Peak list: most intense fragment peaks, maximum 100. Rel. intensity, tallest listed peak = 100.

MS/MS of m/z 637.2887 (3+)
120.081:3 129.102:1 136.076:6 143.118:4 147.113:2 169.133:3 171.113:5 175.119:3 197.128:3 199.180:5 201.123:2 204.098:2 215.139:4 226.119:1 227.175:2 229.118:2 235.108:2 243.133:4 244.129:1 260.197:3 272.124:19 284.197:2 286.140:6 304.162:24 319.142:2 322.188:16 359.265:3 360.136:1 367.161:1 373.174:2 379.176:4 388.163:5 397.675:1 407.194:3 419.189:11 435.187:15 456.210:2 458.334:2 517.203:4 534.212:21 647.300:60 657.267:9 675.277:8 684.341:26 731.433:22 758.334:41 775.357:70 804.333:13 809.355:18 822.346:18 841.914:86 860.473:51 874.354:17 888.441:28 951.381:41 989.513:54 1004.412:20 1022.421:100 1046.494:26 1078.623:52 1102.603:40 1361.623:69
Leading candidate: YSHEGTFEAIQLDDER
Chance of being right: 99%
Lower-ranked matches: none close
Elemental formula: C82H120N22O31; Mass error: -2.5 ppm; Share of listed intensity explained: 48%; Cleavages seen: 12 of 15; Species: Homo sapiens; Precursor neutral mass: 1908.844 Da; Termini: one end was not made by the enzyme
Explained peaks:
175.119,y1
304.162,y2
419.189,y3
534.212,y4
647.300,y5
775.357,y6
888.441,y7
388.163,b3
517.203,b4
675.277,b6
822.346,b7
951.381,b8
1022.421,b9
758.334,y6-NH3
379.176,y6-H2O(2+)
657.267,b6-H2O
804.333,b7-H2O
1004.412,b9-H2O
201.123,int. LD-CO
229.118,int. LD
435.187,int. EGTF
120.081,F immonium
136.076,Y immonium

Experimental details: The sample material stems from Homo sapiens. Experimental condition: clinical group: ovarian cancer metastasis; extract: ECM enrichment, urea solubilization, trypsin digest. enzyme=trypsin. The peptides were measured on Q Exactive.